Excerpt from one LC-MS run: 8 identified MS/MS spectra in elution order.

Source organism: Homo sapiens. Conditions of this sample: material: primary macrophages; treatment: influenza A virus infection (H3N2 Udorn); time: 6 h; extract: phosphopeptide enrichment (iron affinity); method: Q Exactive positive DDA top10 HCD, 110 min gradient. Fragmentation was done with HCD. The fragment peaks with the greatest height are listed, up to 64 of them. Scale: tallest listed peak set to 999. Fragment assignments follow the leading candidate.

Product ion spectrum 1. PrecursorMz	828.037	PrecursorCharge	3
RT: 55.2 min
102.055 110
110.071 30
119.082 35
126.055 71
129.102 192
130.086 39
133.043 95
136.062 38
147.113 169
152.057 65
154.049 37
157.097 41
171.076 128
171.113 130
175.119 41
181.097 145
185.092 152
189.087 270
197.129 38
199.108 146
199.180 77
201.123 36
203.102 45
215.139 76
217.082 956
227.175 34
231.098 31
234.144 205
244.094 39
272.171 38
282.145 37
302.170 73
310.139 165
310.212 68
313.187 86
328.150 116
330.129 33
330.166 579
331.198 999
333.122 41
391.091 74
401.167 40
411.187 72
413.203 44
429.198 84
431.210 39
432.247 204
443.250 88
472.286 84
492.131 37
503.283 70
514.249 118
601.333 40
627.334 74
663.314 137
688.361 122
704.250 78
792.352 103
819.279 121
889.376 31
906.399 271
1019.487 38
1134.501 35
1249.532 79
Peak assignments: 147.113 y1 +K; 234.144 y2 +S; 331.198 y3 +P; 432.247 y4 +T; 503.283 y5 +A; 663.314 y6 +C[Carbamidomethyl]; 792.352 y7 +E; 906.399 y8 +N; 1019.487 y9 +I; 1134.501 y10 +D; 1249.532 y11 +D; 217.082 b2 +SE; 330.166 b3 +I; 443.250 b4 +I; 129.102 y1-H2O; 130.086 y1-NH3; 313.187 y3-H2O; 157.097 y3-H2O^2; 889.376 y8-NH3; 627.334 b6-H2O; 189.087 a2; 302.170 a3; 171.113 internal TP-CO; 181.097 internal TP-H2O; 185.092 internal PS; 197.129 internal IT-H2O; 199.108 internal TP; 199.180 internal II-CO; 203.102 internal TT; 215.139 internal IT; 227.175 internal II; 231.098 internal TE; 244.094 internal NE; 310.139 internal PTE-H2O; 328.150 internal PTE; 333.122 internal C[Carbamidomethyl]AT; 391.091 internal C[Carbamidomethyl]DD; 429.198 internal TPTE; 102.055 Imm-E; 133.043 Imm-C(cam)
Putative IDs:
* SEIITTPTETC[Carbamidomethyl]DDINEC[Carbamidomethyl]ATPSK, 99%
Observed mass: 2481.089 Da

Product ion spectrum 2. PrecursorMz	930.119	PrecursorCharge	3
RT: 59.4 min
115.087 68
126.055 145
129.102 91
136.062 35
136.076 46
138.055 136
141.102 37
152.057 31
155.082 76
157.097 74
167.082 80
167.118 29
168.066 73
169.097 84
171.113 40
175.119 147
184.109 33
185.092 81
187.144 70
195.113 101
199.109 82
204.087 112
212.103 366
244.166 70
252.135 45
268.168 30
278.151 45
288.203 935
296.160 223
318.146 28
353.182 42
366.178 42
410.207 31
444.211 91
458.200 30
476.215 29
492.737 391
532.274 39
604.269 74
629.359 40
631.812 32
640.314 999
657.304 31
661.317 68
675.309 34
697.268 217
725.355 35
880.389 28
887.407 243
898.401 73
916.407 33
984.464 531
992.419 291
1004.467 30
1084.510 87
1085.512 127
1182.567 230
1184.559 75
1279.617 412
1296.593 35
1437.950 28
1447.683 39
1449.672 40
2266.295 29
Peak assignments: 175.119 y1 +R; 288.203 y2 +L; 532.274 y4 +ED; 661.317 y5 +E; 887.407 y7 +PE; 444.211 y7^2; 984.464 y8 +P; 492.737 y8^2; 1085.512 y9 +T; 1182.567 y10 +P; 1279.617 y11 +P; 640.314 y11^2; 187.144 a2; 141.102 internal PA-CO; 155.082 internal PG; 157.097 internal PS-CO; 167.082 internal PS-H2O; 167.118 internal PP-CO; 169.097 internal PA; 171.113 internal TP-CO; 184.109 internal PN-CO; 185.092 internal PS; 195.113 internal PP; 199.109 internal TP; 212.103 internal PN; 278.151 internal PPT-H2O; 296.160 internal PPT; 318.146 internal PGY; 353.182 internal PSPA; 366.178 internal PNPG; 410.207 internal TPNP; 476.215 internal PGYGT; 604.269 internal PGYGTQ; 697.268 internal PPEEED; 136.076 Imm-Y
Putative IDs:
* LTPNPGYGTQAGPSPAPPTPPEEEDLR, 90%
Observed mass: 2787.335 Da

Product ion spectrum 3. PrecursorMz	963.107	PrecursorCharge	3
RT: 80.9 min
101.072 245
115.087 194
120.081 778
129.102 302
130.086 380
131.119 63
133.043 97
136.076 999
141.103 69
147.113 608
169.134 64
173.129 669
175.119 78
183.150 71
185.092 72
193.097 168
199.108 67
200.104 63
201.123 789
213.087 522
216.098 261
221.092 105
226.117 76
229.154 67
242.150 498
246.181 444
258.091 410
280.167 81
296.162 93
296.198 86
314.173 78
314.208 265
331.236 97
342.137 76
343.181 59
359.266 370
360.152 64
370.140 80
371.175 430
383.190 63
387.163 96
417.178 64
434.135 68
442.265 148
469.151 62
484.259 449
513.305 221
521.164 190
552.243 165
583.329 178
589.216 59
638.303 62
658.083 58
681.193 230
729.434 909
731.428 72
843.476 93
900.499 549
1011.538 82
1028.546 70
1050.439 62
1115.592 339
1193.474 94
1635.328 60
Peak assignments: 147.113 y1 +K; 246.181 y2 +V; 359.266 y3 +L; 729.434 y6 +PC[Carbamidomethyl]I; 843.476 y7 +N; 900.499 y8 +G; 1115.592 y10 +SQ; 201.123 b2 +SL; 314.208 b3 +L; 442.265 b4 +Q; 513.305 b5 +A; 129.102 y1-H2O; 130.086 y1-NH3; 229.154 y2-NH3; 1011.538 y9-NH3; 296.198 b3-H2O; 173.129 a2; 185.092 internal DP-CO; 193.097 internal GY-CO; 200.104 internal QA; 213.087 internal DP; 216.098 internal SQ; 221.092 internal GY; 242.150 internal LQ; 258.091 internal PC[Carbamidomethyl]; 371.175 internal PC[Carbamidomethyl]I; 387.163 internal SQGN; 417.178 internal PDFG; 434.135 internal GM[Oxidation]ND; 484.259 internal PC[Carbamidomethyl]IL; 583.329 internal PC[Carbamidomethyl]ILV; 101.072 Imm-Q; 120.081 Imm-F; 133.043 Imm-C(cam); 136.076 Imm-Y
Putative IDs:
* SLLQAC[Carbamidomethyl]SGM[Oxidation]NDPDFGYSQGNPC[Carbamidomethyl]ILVK, 99%
Observed mass: 2886.299 Da

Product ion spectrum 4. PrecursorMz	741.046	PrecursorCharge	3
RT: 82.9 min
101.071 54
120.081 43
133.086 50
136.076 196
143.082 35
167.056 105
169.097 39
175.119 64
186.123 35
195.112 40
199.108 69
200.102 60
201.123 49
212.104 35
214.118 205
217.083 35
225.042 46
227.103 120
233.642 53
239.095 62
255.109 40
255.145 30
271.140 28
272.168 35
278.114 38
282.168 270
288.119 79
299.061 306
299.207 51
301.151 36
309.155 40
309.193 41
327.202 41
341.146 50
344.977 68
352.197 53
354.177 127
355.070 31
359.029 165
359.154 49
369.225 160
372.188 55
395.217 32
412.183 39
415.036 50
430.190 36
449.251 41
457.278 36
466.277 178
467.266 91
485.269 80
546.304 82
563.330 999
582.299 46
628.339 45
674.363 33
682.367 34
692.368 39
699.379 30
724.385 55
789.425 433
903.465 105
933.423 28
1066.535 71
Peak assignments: 175.119 y1 +R; 272.168 y2 +P; 369.225 y3 +P; 466.277 y4 +P; 233.642 y4^2; 563.330 y5 +P; 282.168 y5^2; 692.368 y6 +E; 789.425 y7 +P; 395.217 y7^2; 903.465 y8 +N; 1066.535 y9 +Y; 214.118 b3 +GGV; 327.202 b4 +I; 485.269 b6 +SA; 255.145 y2-NH3; 352.197 y3-NH3; 449.251 y4-NH3; 546.304 y5-NH3; 674.363 y6-H2O; 309.193 b4-H2O; 467.266 b6-H2O; 186.123 a3; 299.207 a4; 457.278 a6; 143.082 internal AA; 195.112 internal PP; 199.108 internal PE-CO; 200.102 internal AQ; 201.123 internal IS; 212.104 internal NP; 217.083 internal SE; 227.103 internal PE; 271.140 internal AAQ; 278.114 internal YN; 288.119 internal SEA; 341.146 internal NPE; 359.154 internal SEAA; 101.071 Imm-Q; 136.076 Imm-Y
Putative IDs:
* GGVISAISEAAAQYNPEPPPPR, 99%
Observed mass: 2220.116 Da

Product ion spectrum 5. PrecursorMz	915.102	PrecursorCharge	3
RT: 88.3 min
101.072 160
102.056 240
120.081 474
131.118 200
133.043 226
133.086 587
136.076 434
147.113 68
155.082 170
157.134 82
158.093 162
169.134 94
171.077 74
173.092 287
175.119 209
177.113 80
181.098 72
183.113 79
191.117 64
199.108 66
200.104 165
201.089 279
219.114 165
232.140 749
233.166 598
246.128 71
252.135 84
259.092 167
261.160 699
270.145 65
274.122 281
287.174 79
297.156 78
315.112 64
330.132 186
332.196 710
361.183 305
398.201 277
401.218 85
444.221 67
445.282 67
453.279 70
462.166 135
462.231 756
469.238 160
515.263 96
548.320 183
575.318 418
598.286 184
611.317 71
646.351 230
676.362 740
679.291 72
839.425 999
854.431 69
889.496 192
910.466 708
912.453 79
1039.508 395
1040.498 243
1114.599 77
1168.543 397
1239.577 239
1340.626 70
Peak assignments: 175.119 y1 +R; 232.140 y2 +G; 361.183 y3 +E; 181.098 y3^2; 462.231 y4 +T; 575.318 y5 +L; 676.362 y6 +T; 839.425 y7 +Y; 910.466 y8 +A; 1039.508 y9 +E; 1168.543 y10 +E; 1239.577 y11 +A; 1340.626 y12 +T; 261.160 b2 +IF; 332.196 b3 +A; 445.282 b4 +L; 646.351 b6 +SN; 1114.599 b11; 158.093 y1-NH3; 444.221 y4-H2O; 233.166 a2; 155.082 internal TA-H2O; 173.092 internal TA; 191.117 internal FA-CO; 199.108 internal PT; 200.104 internal AQ; 201.089 internal AE; 219.114 internal FA; 252.135 internal PTA-H2O; 259.092 internal EE; 270.145 internal PTA; 330.132 internal AEE; 398.201 internal PTAQ; 462.166 internal AEC[Carbamidomethyl]T; 469.238 internal PTAQA; 598.286 internal PTAQAE; 101.072 Imm-Q; 102.056 Imm-E; 120.081 Imm-F; 133.043 Imm-C(cam); 136.076 Imm-Y
Putative IDs:
* IFALSNPTAQAEC[Carbamidomethyl]TAEEAYTLTEGR, 99%
Observed mass: 2742.284 Da

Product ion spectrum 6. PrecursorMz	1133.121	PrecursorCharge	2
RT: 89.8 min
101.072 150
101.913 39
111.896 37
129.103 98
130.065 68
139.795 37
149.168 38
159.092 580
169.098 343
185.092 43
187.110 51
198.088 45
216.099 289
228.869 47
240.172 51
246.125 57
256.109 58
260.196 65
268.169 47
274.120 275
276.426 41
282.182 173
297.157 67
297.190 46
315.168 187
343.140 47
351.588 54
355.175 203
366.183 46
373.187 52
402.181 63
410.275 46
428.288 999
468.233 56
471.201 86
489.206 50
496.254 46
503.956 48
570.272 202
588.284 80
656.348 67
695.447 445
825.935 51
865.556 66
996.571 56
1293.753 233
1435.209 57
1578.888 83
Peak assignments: 260.196 y2 +IK; 428.288 y4 +PA; 695.447 y7 +GPI; 865.556 y9 +GI; 1293.753 y13; 1578.888 y16 +GVE; 187.110 b2 +VS; 373.187 b3 +W; 588.284 b5 +SQ; 129.103 y1-H2O; 410.275 y4-H2O; 169.098 b2-H2O; 355.175 b3-H2O; 570.272 b5-H2O; 185.092 internal PS; 198.088 internal SQ-H2O; 216.099 internal SQ; 246.125 internal SW-CO; 256.109 internal SW-H2O; 274.120 internal SW; 282.182 internal IPA; 297.157 internal SQV-H2O; 315.168 internal SQV; 402.181 internal WSQ; 101.072 Imm-Q; 159.092 Imm-W
Putative IDs:
* VSWSQVGVEPSIMGIGPIPAIK, 90%
Observed mass: 2264.227 Da

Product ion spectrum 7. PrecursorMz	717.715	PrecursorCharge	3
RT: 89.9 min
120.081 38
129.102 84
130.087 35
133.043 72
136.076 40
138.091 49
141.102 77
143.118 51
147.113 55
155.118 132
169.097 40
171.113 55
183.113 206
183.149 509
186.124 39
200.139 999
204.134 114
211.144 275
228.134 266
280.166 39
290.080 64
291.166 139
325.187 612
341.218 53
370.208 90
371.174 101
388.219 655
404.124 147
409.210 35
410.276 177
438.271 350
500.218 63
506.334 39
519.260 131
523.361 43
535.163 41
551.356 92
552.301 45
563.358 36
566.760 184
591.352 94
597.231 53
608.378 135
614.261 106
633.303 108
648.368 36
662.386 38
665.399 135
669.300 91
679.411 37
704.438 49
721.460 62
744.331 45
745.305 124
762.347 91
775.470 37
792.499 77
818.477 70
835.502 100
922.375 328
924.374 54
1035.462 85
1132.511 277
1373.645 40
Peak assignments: 147.113 y1 +K; 204.134 y2 +G; 291.166 y3 +S; 388.219 y4 +P; 519.260 y5 +M; 633.303 y6 +N; 762.347 y7 +E; 922.375 y8 +C[Carbamidomethyl]; 1035.462 y9 +L; 1132.511 y10 +P; 566.760 y10^2; 1373.645 y13 +GLA; 228.134 b2 +NL; 325.187 b3 +P; 438.271 b4 +I; 665.399 b6 +NI; 835.502 b8 +IG; 129.102 y1-H2O; 130.087 y1-NH3; 186.124 y2-H2O; 370.208 y4-H2O; 744.331 y7-H2O; 648.368 b6-NH3; 818.477 b8-NH3; 200.139 a2; 410.276 a4; 141.102 internal AP-CO; 143.118 internal IG-CO; 169.097 internal AP; 171.113 internal IG; 183.149 internal LP-CO; 211.144 internal LP; 290.080 internal C[Carbamidomethyl]E; 341.218 internal INI; 371.174 internal PLC[Carbamidomethyl]; 404.124 internal C[Carbamidomethyl]EN; 500.218 internal PLC[Carbamidomethyl]E; 535.163 internal C[Carbamidomethyl]ENM; 551.356 internal PINII; 608.378 internal PINIIG; 614.261 internal PLC[Carbamidomethyl]EN; 745.305 internal PLC[Carbamidomethyl]ENM; 133.043 Imm-C(cam)
Putative IDs:
* NLPINIIGLAPLC[Carbamidomethyl]ENMPSGK, 98%
Observed mass: 2150.123 Da

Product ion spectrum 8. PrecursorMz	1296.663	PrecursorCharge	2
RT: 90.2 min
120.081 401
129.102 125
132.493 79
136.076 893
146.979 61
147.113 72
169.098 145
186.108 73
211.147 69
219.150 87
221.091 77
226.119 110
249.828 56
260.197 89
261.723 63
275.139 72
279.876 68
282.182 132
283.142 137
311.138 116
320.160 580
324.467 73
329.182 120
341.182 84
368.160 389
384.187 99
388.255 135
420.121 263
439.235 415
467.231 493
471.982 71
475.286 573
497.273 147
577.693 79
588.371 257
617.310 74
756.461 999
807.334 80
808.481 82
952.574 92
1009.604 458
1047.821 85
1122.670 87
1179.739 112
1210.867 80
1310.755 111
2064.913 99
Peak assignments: 147.113 y1 +K; 260.197 y2 +L; 388.255 y4 +GA; 475.286 y5 +S; 588.371 y6 +I; 756.461 y8 +PA; 952.574 y10 +PV; 1009.604 y11 +G; 1310.755 y14 +MGI; 320.160 b3 +VGY; 467.231 b4 +F; 129.102 a2; 439.235 a4; 169.098 internal PA; 221.091 internal GY; 282.182 internal PAI; 283.142 internal YF-CO; 311.138 internal YF; 329.182 internal AISG; 368.160 internal GYF; 420.121 internal SGC[Carbamidomethyl]D; 497.273 internal PAISGA; 120.081 Imm-F; 136.076 Imm-Y
Putative IDs:
* VGYFVSGC[Carbamidomethyl]DPSIMGIGPVPAISGALK, 90%
Observed mass: 2591.311 Da